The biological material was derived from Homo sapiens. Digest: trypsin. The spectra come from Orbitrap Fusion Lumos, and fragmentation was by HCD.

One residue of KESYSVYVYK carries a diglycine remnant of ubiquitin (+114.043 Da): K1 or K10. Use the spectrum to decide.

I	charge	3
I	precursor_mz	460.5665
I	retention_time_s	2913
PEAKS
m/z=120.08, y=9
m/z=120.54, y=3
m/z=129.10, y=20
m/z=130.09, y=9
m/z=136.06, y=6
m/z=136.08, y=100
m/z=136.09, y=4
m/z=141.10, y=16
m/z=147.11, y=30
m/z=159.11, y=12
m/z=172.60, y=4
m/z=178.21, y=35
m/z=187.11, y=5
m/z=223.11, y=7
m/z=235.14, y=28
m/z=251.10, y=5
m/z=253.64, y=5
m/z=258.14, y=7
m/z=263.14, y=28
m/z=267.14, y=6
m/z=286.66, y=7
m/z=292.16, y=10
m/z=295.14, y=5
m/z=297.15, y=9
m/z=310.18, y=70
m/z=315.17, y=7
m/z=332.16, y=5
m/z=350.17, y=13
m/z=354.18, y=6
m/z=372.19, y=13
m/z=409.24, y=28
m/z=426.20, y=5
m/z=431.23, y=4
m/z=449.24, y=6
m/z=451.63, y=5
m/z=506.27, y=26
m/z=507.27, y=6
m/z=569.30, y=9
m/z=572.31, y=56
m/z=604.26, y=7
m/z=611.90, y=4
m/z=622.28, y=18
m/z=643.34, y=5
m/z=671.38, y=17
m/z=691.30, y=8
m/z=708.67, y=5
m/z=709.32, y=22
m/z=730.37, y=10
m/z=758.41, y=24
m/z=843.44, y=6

Assigned site K1: K[GG]ESYSVYVYK. Take y1 at 147.11, y2 at 310.18 and y4 at 572.31: this evidence fits K1 and not K10.

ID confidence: 99%
Annotated peaks:
129.10 → y1-H2O
130.09 → y1-NH3
136.08 → immonium Y
147.11 → y1
159.11 → SV-CO internal
187.11 → SV internal
223.11 → SY-CO internal
235.14 → VY-CO internal
251.10 → SY internal
263.14 → VY internal
286.66 → y4²⁺
292.16 → y2-H2O
310.18 → y2
332.16 → YSV-H2O internal
350.17 → YSV internal
354.18 → b2-H2O
372.19 → b2
409.24 → y3
431.23 → a3
572.31 → y4
622.28 → b4
671.38 → y5
691.30 → b5-H2O
709.32 → b5
758.41 → y6